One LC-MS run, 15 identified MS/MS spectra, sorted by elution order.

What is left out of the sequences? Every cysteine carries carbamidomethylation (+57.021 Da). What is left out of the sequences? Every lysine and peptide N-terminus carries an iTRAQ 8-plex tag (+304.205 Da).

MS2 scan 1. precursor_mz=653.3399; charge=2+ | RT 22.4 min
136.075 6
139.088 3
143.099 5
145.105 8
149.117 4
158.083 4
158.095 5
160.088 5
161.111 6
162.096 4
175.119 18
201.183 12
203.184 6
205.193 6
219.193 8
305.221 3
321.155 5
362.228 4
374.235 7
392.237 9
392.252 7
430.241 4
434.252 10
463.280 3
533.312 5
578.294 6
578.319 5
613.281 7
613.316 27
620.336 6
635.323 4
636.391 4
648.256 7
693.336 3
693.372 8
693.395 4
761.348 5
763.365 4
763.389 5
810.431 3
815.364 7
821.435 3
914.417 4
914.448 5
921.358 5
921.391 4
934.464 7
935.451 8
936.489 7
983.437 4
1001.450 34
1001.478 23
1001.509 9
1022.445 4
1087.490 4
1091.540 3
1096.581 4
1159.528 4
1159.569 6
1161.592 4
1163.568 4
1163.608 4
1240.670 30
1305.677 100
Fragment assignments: 175.12 [y1], 613.32 [y4], 815.36 [y6], 914.45 [y7], 392.24 [b1], 693.37 [b4], 821.44 [b5], 158.10 [y1-NH3], 321.16 [y2-NH3], 1305.68 [prec], 136.08 [imm Y]
Peptide call: SVSDQFYR (prob. 99%)
Modified residues: only the fixed ones
Precursor mass error: -1.2 ppm
Backbone bonds with an ion: 5 of 7
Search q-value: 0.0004
Neutral mass: 1304.665 Da
Order not shown by the fragments: S3-D4, F6-Y7

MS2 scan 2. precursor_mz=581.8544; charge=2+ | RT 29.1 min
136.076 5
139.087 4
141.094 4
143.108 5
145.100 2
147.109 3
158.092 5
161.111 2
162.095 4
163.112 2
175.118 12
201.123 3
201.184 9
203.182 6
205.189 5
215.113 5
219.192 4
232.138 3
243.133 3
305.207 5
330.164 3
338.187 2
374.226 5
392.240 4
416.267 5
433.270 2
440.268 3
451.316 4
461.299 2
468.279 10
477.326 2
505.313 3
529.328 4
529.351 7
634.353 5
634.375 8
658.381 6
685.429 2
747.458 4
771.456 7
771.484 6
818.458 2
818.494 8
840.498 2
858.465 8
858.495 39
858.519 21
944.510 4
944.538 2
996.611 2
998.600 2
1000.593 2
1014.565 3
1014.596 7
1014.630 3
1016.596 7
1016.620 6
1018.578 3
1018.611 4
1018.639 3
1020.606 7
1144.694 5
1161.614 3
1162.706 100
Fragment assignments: 175.12 [y1], 232.14 [y2], 416.27 [y4], 529.35 [y5], 658.38 [y6], 771.48 [y7], 392.24 [b1], 634.38 [b3], 747.46 [b4], 818.49 [b5], 158.09 [y1-NH3], 215.11 [y2-NH3], 477.33 [a2], 1162.71 [prec]
Peptide call: SLELAIGR (prob. 99%)
Modified residues: only the fixed ones
Precursor mass error: -7.0 ppm
Backbone bonds with an ion: 7 of 7
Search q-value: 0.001
Neutral mass: 1161.694 Da
Order not shown by the fragments: none

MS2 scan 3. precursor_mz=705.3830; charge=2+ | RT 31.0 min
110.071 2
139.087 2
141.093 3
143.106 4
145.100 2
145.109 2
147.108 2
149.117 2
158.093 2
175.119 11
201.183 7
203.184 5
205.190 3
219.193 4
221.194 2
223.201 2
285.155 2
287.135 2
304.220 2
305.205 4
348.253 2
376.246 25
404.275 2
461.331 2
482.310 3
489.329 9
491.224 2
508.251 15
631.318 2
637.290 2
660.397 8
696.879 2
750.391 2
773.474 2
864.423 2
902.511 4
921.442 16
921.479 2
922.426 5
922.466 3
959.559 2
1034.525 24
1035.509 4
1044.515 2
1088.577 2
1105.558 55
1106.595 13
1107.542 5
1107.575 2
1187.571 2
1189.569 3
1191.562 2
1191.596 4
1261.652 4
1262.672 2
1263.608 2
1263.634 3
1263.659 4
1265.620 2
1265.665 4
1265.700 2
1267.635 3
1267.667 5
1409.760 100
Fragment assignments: 175.12 [y1], 508.25 [y4], 637.29 [y5], 750.39 [y6], 864.42 [y7], 921.44 [y8], 1034.53 [y9], 376.25 [b1], 489.33 [b2], 660.40 [b4], 773.47 [b5], 902.51 [b6], 959.56 [b7], 1106.60 [b8], 158.09 [y1-NH3], 287.14 [y2-NH3], 491.22 [y4-NH3], 348.25 [a1], 461.33 [a2], 696.88 [prec-NH3++], 1409.76 [prec], 285.16 [internal IGN]
Peptide call: AIGNIEGFER (prob. 99%)
Modified residues: only the fixed ones
Precursor mass error: -7.3 ppm
Backbone bonds with an ion: 9 of 9
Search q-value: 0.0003
Neutral mass: 1408.751 Da
Order not shown by the fragments: none

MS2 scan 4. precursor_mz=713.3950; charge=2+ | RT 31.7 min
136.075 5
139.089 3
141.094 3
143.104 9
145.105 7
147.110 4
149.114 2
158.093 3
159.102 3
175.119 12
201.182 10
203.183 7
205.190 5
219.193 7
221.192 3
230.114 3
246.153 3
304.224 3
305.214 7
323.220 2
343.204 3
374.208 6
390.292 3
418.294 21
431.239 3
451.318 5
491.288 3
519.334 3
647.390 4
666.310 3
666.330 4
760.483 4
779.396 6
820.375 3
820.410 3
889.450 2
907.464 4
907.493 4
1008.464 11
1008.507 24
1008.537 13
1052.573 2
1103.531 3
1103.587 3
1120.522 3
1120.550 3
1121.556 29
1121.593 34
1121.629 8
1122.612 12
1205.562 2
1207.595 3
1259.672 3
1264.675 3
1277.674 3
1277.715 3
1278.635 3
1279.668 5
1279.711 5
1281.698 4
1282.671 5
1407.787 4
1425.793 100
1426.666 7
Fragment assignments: 175.12 [y1], 246.15 [y2], 374.21 [y3], 666.33 [y5], 779.40 [y6], 907.46 [y7], 1008.51 [y8], 418.29 [b1], 519.33 [b2], 647.39 [b3], 760.48 [b4], 1052.57 [b6], 158.09 [y1-NH3], 889.45 [y7-H2O], 390.29 [a1], 1425.79 [prec], 136.08 [imm Y]
Peptide call: LTQLYEQAR (prob. 99%)
Modified residues: only the fixed ones
Precursor mass error: -12.3 ppm
Backbone bonds with an ion: 7 of 8
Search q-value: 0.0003
Neutral mass: 1424.775 Da
Order not shown by the fragments: Y5-E6

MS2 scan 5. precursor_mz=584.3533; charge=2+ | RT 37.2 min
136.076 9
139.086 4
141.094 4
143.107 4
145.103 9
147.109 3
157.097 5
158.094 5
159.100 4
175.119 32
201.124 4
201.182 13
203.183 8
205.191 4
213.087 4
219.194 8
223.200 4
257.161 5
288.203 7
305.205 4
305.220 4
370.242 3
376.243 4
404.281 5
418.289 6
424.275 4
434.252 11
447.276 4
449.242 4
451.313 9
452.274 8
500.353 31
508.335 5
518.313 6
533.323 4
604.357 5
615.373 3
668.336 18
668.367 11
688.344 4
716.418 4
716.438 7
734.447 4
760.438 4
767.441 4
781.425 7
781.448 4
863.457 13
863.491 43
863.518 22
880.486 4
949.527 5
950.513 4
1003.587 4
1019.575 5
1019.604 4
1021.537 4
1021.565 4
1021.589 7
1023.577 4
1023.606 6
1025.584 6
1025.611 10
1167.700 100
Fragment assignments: 175.12 [y1], 500.35 [y4], 615.37 [y5], 716.44 [y6], 452.27 [b1], 668.37 [b3], 781.45 [b4], 158.09 [y1-NH3], 257.16 [y2-NH3], 370.24 [y3-NH3], 1167.70 [prec]
Peptide call: FTDILVR (prob. 99%)
Modified residues: only the fixed ones
Precursor mass error: -3.9 ppm
Backbone bonds with an ion: 5 of 6
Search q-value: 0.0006
Neutral mass: 1166.692 Da
Order not shown by the fragments: L5-V6

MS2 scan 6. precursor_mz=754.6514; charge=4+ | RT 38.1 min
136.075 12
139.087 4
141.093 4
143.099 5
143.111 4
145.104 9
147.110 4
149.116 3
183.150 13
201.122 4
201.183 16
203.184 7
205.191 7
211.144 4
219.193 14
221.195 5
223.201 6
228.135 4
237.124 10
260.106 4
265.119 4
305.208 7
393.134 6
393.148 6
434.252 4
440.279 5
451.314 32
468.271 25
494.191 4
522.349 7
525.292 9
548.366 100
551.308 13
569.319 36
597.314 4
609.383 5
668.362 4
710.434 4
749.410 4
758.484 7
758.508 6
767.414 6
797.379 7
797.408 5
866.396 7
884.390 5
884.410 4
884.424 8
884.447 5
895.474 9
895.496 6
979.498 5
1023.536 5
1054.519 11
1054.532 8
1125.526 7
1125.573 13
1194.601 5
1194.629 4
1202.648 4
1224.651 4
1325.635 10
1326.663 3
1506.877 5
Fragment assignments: 451.31 [y1], 548.37 [y2], 758.51 [y4], 468.27 [b1], 569.32 [b2], 767.41 [b4], 895.47 [b5], 1023.54 [b6], 1194.60 [b8], 1325.64 [b9], 551.31 [b2-H2O], 749.41 [b4-H2O], 440.28 [a1], 183.15 [internal PI-CO], 201.12 [internal VT], 211.14 [internal PI], 228.14 [internal QV], 260.11 [internal MQ], 393.13 [internal YGGD], 136.08 [imm Y], 305.21 [cleaved tag]
Peptide call: YTPTQQGNMQVLVTYGGDPIPK (prob. 90%)
Modified residues: only the fixed ones
Precursor mass error: -7.7 ppm
Backbone bonds with an ion: 10 of 21
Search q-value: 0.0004
Neutral mass: 3014.576 Da
Order not shown by the fragments: P3-T4, G7-N8, Q10-D18, P19-I20

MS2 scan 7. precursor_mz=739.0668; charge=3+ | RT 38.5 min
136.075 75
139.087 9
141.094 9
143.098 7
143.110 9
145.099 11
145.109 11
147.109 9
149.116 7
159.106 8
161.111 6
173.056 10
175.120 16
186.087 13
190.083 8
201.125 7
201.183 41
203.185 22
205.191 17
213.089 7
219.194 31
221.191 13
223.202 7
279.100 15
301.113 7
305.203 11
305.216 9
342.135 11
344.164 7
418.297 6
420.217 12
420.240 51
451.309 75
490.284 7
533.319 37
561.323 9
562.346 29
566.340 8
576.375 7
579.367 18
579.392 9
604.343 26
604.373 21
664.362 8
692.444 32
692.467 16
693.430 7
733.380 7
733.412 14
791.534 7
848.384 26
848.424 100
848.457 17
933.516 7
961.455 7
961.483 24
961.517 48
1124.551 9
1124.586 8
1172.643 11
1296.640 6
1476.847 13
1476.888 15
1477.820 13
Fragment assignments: 579.37 [y2], 692.47 [y3], 791.53 [y4], 420.24 [b1], 533.32 [b2], 604.37 [b3], 733.41 [b4], 848.42 [b5], 961.52 [b6], 1124.59 [b7], 1296.64 [b9], 562.35 [y2-NH3], 576.38 [a3], 136.08 [imm Y], 305.22 [cleaved tag]
Peptide call: DLAEDLYDGQVLQK (prob. 99%)
Modified residues: only the fixed ones
Precursor mass error: -9.4 ppm
Backbone bonds with an ion: 11 of 13
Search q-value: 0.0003
Neutral mass: 2214.179 Da
Order not shown by the fragments: D8-G9, Q13-K14

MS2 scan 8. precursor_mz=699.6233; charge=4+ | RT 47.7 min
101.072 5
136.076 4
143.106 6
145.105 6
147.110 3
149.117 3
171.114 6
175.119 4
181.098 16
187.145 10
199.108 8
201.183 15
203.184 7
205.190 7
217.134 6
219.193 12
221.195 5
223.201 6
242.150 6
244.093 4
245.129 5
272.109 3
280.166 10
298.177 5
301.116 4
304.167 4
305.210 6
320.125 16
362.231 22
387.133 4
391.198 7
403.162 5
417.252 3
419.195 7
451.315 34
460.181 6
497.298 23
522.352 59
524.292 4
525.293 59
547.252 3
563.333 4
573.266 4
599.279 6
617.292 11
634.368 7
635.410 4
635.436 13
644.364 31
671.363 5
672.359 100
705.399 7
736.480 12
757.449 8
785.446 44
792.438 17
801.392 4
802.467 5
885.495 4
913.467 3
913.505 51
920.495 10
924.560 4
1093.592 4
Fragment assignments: 451.32 [y1], 522.35 [y2], 635.44 [y3], 736.48 [y4], 362.23 [b1], 525.29 [b2], 672.36 [b3], 785.45 [b4], 913.51 [b5], 1093.59 [b7-H2O], 497.30 [a2], 644.36 [a3], 757.45 [a4], 199.11 [internal PT], 242.15 [internal IQ], 244.09 [internal QD], 280.17 [internal PTV-H2O], 298.18 [internal PTV], 617.29 [internal PTVFGD], 136.08 [imm Y], 305.21 [cleaved tag]
Peptide call: GYFIQPTVFGDVQDGMTIAK (prob. 99%)
Modified residues: only the fixed ones
Precursor mass error: -6.6 ppm
Backbone bonds with an ion: 9 of 19
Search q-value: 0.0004
Neutral mass: 2794.464 Da
Order not shown by the fragments: P6-M16

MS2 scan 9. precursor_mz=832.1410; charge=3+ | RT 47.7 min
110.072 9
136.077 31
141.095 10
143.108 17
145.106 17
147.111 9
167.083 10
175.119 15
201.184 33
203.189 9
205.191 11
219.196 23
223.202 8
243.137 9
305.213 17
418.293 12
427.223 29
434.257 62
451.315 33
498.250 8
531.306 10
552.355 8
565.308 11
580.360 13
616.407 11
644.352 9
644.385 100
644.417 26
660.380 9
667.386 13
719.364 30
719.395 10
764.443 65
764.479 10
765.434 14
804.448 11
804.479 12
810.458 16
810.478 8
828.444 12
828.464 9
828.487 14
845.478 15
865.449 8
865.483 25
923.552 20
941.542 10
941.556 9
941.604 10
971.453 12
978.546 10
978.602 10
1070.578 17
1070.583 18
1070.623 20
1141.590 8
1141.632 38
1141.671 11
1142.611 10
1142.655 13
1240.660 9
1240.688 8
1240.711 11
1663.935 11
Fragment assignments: 451.32 [y1], 580.36 [y2], 667.39 [y3], 764.44 [y4], 865.48 [y5], 434.26 [b1], 531.31 [b2], 644.39 [b3], 828.49 [b5], 941.56 [b6], 1070.62 [b7], 1141.63 [b8], 1240.71 [b9], 810.46 [b5-H2O], 923.55 [b6-H2O], 616.41 [a3], 498.25 [internal PSLEA], 136.08 [imm Y], 305.21 [cleaved tag]
Peptide call: EPLPSLEAVYLITPSEK (prob. 99%)
Modified residues: only the fixed ones
Precursor mass error: -7.2 ppm
Backbone bonds with an ion: 13 of 16
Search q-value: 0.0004
Neutral mass: 2493.401 Da
Order not shown by the fragments: P4-S5, Y10-I12

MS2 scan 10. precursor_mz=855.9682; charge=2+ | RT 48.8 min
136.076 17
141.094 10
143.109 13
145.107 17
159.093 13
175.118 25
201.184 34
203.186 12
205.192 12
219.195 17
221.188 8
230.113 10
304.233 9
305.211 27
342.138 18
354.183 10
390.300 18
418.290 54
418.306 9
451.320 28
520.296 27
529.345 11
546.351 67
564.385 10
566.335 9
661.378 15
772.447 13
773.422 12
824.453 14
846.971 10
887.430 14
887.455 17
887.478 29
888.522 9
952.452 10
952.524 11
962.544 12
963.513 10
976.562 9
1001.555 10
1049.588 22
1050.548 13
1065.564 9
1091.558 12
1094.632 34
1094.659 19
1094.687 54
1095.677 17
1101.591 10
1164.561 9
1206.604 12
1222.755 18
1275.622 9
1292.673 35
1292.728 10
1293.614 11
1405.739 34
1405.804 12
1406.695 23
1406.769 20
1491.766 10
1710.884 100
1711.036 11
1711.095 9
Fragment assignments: 175.12 [y1], 520.30 [y4], 962.54 [y8], 1091.56 [y9], 1206.60 [y10], 1293.61 [y11], 418.29 [b1], 963.51 [b6], 1275.62 [y11-H2O], 390.30 [a1], 846.97 [prec-H2O++], 305.21 [cleaved tag]
Peptide call: LSDETLIDIMTR (prob. 90%)
Modified residues: only the fixed ones
Precursor mass error: +2.5 ppm
Backbone bonds with an ion: 7 of 11
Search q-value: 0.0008
Neutral mass: 1709.922 Da
Order not shown by the fragments: T5-L6, I7-D8, I9-T11

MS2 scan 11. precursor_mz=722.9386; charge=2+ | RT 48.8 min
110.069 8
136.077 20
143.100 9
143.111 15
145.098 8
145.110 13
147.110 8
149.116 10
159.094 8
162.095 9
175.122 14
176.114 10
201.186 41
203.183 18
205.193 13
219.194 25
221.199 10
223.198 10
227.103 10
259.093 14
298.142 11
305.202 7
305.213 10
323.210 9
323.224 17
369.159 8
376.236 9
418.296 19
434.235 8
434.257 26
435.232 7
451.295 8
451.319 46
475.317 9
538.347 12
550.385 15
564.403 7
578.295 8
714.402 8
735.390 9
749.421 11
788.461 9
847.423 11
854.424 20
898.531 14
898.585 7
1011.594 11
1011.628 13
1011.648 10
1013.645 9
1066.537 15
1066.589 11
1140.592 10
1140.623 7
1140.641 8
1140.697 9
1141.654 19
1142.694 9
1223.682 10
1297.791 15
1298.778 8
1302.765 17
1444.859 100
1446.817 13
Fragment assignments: 175.12 [y1], 898.53 [y8], 1011.63 [y9], 434.26 [b1], 1140.64 [b8-NH3], 305.21 [cleaved tag]
Peptide call: EIGALLQQLR (prob. 90%)
Modified residues: only the fixed ones
Precursor mass error: -6.2 ppm
Backbone bonds with an ion: 3 of 9
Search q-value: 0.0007
Neutral mass: 1443.863 Da
Order not shown by the fragments: G3-L9

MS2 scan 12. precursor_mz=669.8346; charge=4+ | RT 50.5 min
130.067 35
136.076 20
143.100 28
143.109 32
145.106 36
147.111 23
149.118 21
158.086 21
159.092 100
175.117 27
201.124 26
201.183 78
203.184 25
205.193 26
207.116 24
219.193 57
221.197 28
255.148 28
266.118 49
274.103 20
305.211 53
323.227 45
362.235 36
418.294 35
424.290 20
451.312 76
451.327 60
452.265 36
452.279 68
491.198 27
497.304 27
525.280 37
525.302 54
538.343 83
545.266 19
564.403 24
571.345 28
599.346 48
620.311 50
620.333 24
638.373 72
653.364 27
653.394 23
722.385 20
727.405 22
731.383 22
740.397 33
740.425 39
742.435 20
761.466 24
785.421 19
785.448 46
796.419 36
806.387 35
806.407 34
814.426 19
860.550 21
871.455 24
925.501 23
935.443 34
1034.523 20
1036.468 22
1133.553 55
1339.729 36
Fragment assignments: 451.31 [y1], 538.34 [y2], 452.28 [b1], 599.35 [b2], 727.41 [b3], 814.43 [b4], 1133.55 [b7], 722.39 [y4-NH3], 620.31 [y9-NH3++], 796.42 [b4-H2O], 424.29 [a1], 571.35 [a2], 274.10 [internal SAD], 305.21 [cleaved tag]
Peptide call: FFQSFGDLSSADAIM[Oxidation]SNSK (prob. 90%)
Modified residues: oxidation on M15
Precursor mass error: -10.1 ppm
Backbone bonds with an ion: 7 of 18
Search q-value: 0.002
Neutral mass: 2675.309 Da
Order not shown by the fragments: F5-D7, L8-N17

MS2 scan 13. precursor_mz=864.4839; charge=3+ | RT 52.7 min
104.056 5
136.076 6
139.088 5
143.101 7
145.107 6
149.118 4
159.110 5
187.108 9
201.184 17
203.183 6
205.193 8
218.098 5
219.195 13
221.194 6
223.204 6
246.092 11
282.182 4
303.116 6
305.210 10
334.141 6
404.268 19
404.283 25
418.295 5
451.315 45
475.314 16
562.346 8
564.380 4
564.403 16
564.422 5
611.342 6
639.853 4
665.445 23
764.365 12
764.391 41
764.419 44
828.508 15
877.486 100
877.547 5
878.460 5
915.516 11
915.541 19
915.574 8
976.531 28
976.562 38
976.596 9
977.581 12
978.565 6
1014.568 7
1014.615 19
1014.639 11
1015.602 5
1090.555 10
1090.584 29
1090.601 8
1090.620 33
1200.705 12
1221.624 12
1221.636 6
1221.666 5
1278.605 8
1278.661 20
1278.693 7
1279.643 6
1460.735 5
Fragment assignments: 451.32 [y1], 564.40 [y2], 665.45 [y3], 828.51 [y4], 915.54 [y5], 1014.62 [y6], 1200.71 [y8], 404.28 [b1], 475.31 [b2], 562.35 [b3], 877.49 [b6], 976.56 [b7], 1090.60 [b8], 1221.64 [b9], 1278.66 [b10], 159.11 [internal SV-CO], 187.11 [internal SV], 136.08 [imm Y], 305.21 [cleaved tag]
Peptide call: VASSDLVNMGISVVSYTLK (prob. 99%)
Modified residues: only the fixed ones
Precursor mass error: -7.8 ppm
Backbone bonds with an ion: 15 of 18
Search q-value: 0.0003
Neutral mass: 2590.430 Da
Order not shown by the fragments: S4-L6, S12-V13

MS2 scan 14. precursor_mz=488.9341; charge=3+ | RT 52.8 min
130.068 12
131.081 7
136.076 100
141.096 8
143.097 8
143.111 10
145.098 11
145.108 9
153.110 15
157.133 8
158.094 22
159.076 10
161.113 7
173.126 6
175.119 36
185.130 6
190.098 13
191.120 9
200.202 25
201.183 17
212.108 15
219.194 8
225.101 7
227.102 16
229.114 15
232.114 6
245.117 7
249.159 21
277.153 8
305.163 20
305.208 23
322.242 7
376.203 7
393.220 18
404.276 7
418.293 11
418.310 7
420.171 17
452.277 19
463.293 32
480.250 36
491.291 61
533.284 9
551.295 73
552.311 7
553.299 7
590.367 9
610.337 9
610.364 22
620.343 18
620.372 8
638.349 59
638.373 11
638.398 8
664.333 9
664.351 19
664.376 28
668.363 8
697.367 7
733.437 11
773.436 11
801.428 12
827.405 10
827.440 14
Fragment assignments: 175.12 [y1], 393.22 [y3], 480.25 [y4], 551.30 [y5], 664.38 [y6], 827.44 [y7], 491.29 [b1], 638.35 [b2], 801.43 [b3], 158.09 [y1-NH3], 305.16 [y2-NH3], 376.20 [y3-NH3], 533.28 [y5-H2O], 620.34 [b2-H2O], 463.29 [a1], 610.36 [a2], 773.44 [a3], 131.08 [internal AS-CO], 157.13 [internal IA-CO], 159.08 [internal AS], 185.13 [internal IA], 249.16 [internal YI-CO], 277.15 [internal YI], 136.08 [imm Y]
Peptide call: WFYIASAFR (prob. 99%)
Modified residues: only the fixed ones
Precursor mass error: -4.3 ppm
Backbone bonds with an ion: 7 of 8
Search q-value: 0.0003
Neutral mass: 1463.780 Da
Order not shown by the fragments: A7-F8

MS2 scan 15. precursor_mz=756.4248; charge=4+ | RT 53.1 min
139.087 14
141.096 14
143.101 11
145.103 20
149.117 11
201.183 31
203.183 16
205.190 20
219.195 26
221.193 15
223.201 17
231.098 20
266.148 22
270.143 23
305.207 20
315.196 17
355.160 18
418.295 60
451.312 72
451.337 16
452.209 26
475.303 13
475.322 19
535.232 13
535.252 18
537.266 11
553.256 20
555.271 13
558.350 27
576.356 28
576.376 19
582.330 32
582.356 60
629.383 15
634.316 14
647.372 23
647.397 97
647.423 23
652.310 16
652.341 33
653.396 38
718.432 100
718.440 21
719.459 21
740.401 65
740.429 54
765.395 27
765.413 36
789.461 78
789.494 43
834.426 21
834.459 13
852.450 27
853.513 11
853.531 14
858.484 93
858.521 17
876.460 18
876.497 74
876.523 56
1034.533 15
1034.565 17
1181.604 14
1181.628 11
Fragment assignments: 451.31 [y1], 582.36 [y2], 653.40 [y3], 740.43 [y4], 853.51 [y5], 418.30 [b1], 475.32 [b2], 576.36 [b3], 647.40 [b4], 718.44 [b5], 876.50 [b7], 789.46 [y12-NH3++], 558.35 [b3-H2O], 629.38 [b4-H2O], 858.48 [b7-H2O], 266.15 [internal PPA], 355.16 [internal PAGE], 452.21 [internal PPAGE], 553.26 [internal PPAGET], 555.27 [internal PAGETV]
Peptide call: LGTAAASPPAGETVISVTELISAMK (prob. 90%)
Modified residues: only the fixed ones
Precursor mass error: -6.0 ppm
Backbone bonds with an ion: 11 of 24
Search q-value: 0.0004
Neutral mass: 3021.670 Da
Order not shown by the fragments: A6-S7, P8-L20

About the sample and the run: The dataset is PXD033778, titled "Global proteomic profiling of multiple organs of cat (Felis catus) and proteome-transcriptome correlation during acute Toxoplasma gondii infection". The sample comes from Felis catus. Conditions of this sample: time: 7 days post-infection. The proteins had been digested by trypsin. Instrument of acquisition: TripleTOF 5600.